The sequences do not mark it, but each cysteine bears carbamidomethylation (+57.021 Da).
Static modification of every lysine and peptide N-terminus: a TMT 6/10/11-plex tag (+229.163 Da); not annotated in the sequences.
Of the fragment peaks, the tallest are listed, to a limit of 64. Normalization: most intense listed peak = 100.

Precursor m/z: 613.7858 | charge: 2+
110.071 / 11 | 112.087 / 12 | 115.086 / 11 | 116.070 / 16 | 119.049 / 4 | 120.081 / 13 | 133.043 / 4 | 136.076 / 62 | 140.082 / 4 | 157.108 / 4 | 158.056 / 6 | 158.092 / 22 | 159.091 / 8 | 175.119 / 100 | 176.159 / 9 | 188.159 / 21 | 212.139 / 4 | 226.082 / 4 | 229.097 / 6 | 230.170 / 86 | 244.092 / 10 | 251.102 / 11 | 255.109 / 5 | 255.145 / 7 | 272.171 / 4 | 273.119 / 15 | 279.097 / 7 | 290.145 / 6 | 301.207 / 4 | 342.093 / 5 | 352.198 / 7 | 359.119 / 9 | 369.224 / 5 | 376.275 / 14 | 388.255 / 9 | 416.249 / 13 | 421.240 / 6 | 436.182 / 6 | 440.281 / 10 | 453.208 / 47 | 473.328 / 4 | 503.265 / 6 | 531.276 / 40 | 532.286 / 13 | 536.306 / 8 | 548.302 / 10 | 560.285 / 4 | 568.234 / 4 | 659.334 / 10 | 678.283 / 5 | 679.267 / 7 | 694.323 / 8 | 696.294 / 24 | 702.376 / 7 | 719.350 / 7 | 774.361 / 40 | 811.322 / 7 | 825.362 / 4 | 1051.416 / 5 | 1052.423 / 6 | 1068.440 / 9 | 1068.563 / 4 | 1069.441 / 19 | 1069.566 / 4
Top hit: WDQDYDR
Certainty: very high, 99%
Other contenders: none in contention
Mods: only the fixed ones | Formula: C51[13C]4H76N13[15N]O18 | Monoisotopic mass: 1225.5567 Da | Intensity explained: 65% | Source protein: Twinfilin-2 (TWF2, Q6IBS0) | Organism: Homo sapiens | Measured neutral mass: 1225.557 Da
What each peak is:
immonium R-17: 112.087
immonium Y: 136.076
y1-18: 157.108
y1-17: 158.092
immonium W: 159.091
y1: 175.119
cleaved tag: 230.170
internal-DQ: 244.092
internal-DY-28: 251.102
y2-17: 273.119
internal-DY: 279.097
y2: 290.145
internal-DQD: 359.119
a1: 388.255
b1: 416.249
y3-17: 436.182
y3: 453.208
b2: 531.276
y4: 568.234
b3: 659.334
y5-18: 678.283
y5-17: 679.267
y5: 696.294
b4: 774.361
y6: 811.322

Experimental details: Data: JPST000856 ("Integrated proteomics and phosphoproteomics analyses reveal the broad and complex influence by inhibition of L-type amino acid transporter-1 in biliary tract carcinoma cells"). The sample under study is from Homo sapiens. Recorded for this sample: strain: KKU-213; material: biliary tract cancer cells; extract: whole proteome. Proteins were cut into peptides with trypsin. The instrument used was Q Exactive.